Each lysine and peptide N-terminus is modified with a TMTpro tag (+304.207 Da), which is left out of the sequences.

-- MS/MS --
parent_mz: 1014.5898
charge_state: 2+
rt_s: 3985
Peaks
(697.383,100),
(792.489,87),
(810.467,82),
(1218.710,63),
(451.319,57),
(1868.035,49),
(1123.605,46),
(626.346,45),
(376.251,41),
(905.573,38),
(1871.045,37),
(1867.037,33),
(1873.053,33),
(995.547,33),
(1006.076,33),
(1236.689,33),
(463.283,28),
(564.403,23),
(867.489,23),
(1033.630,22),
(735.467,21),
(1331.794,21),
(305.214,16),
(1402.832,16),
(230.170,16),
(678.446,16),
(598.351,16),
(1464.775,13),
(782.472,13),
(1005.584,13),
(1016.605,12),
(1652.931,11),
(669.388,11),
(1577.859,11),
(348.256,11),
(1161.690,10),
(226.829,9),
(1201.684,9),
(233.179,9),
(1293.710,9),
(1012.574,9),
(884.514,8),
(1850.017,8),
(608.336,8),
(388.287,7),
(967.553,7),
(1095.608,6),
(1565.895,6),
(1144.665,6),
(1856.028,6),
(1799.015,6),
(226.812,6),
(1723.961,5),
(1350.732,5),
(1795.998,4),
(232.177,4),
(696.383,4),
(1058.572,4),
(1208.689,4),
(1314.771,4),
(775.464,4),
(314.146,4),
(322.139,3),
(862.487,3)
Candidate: ASYAIGQQIGGNLK (99%)
Mods: only the fixed ones | Chemical formula: C78[13C]14H152N20[15N]4O26 | Intensity explained: 80% | Cleavages seen: 13 of 13 | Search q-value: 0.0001 | Protein match: Peptidyl-prolyl cis-trans isomerase (fkpA, Q6MK44) | Neutral mass: 2027.165 Da
Peak annotations: 697.383: b4; 792.489: y5; 810.467: b5; 1218.710: y9; 451.319: y1; 1123.605: b8; 626.346: b3; 376.251: b1; 905.573: y6; 995.547: b7; 1006.076: prec-NH3²⁺; 1236.689: b9; 463.283: b2; 564.403: y2; 867.489: b6; 1033.630: y7; 735.467: y4; 1331.794: y10; 305.214: tag ion; 1402.832: y11; 678.446: y3; 598.351: a3; 1464.775: b12; 782.472: a5; 1005.584: prec-H2O²⁺; 1016.605: y7-NH3; 1652.931: y13; 669.388: a4; 1577.859: b13; 348.256: a1; 1161.690: y8; 1201.684: y9-NH3; 1293.710: b10; 608.336: b3-H2O; 967.553: a7; 1095.608: a8; 1565.895: y12; 1144.665: y8-NH3; 1350.732: b11; 1208.689: a9; 1314.771: y10-NH3; 775.464: y5-NH3; 314.146: internal-GQQ; 322.139: internal-SYA

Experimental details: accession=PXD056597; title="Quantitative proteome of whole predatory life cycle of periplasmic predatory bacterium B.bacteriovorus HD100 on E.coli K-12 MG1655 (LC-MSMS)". Source species: Bdellovibrio bacteriovorus HD100. Conditions of this sample: strain: HD100 and K-12 MG1655; material: cell pellet; genotype: wild type; medium: Ca/HEPES buffer. The protease here was trypsin. Instrument: Orbitrap Fusion Lumos.